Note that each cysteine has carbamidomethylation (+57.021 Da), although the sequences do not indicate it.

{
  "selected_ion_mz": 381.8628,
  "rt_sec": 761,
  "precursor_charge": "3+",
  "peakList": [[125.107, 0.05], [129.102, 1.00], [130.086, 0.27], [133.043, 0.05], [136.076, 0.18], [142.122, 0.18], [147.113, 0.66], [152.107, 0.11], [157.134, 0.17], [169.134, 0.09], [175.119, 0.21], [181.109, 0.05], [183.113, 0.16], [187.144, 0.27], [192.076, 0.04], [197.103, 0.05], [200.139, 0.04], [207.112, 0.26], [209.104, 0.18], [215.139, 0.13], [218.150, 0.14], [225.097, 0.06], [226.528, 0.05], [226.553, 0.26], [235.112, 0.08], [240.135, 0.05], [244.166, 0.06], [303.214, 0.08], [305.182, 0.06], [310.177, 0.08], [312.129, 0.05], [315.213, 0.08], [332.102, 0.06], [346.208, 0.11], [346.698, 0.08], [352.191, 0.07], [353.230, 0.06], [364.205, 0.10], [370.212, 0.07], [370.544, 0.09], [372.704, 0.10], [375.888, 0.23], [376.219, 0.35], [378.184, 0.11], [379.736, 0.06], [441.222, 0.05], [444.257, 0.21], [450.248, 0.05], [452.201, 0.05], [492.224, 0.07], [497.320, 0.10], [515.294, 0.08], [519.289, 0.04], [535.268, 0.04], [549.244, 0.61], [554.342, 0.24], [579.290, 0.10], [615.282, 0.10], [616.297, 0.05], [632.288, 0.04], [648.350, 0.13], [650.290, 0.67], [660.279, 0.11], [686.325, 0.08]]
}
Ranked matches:
- LKDTASSHER	strong, 90%
Mods: none; Elemental formula: C46H78N16O18; Backbone bonds with an ion: 4 of 9; From protein: ATP-dependent 6-phosphofructokinase (pfkA, H9UET0); Position in protein: 154-163; Species: Fervidobacterium pennivorans; Precursor neutral mass: 1142.567 Da; Order not fixed by the main ion series: L1-T4, H8-E9
Interpreted peaks:
  175.119 y(1) +R
  441.222 y(3) +HE
  615.282 y(5) +SS
  686.325 y(6) +A
  352.191 b(7)(2+)

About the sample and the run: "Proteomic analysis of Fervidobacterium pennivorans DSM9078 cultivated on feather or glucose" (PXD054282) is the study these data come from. Taxon: Fervidobacterium pennivorans DSM 9078. Sample conditions: strain: DSM 9078; genome: CP003260. The digesting enzyme was trypsin. The instrument was Orbitrap Exploris 480.